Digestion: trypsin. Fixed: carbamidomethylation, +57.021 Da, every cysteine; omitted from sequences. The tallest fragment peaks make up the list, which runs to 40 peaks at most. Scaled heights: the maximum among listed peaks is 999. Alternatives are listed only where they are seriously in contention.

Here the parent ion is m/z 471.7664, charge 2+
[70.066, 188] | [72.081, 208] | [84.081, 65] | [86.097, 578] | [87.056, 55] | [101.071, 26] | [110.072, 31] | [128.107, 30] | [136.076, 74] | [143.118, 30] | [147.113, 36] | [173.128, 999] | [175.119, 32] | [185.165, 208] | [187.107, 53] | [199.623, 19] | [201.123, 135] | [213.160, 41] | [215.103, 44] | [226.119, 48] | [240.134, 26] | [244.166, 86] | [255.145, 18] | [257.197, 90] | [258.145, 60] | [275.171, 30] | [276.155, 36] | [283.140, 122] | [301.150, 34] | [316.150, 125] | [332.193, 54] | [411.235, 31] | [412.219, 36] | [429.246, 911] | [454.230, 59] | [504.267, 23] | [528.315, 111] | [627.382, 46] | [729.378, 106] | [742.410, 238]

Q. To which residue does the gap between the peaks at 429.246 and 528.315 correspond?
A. The distance between the peaks is 99.069, which fits the residue mass of valine (V), 99.068.

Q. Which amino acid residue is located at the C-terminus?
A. The residue is lysine (K).

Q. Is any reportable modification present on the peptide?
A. Negative.

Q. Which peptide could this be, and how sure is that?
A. SIDVVPGQK - near certain

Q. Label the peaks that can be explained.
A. 147.113 y1, 275.171 y2, 332.193 y3, 429.246 y4, 528.315 y5, 627.382 y6, 742.410 y7, 201.123 b2, 316.150 b3, 258.145 y2-NH3, 411.235 y4-H2O, 412.219 y4-NH3, 173.128 a2, 187.107 int DV-CO, 215.103 int DV, 283.140 int PGQ, 70.066 imm(P), 72.081 imm(V), 84.081 imm(K-NH3), 86.097 imm(L/I), 101.071 imm(Q)

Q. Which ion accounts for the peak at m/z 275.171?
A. The signal at m/z 275.171 corresponds to y2, namely the last 2 residues (QK), charge 1+.

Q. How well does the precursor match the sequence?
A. Calculation gives m/z 471.7664, hence an error of +0.1 ppm.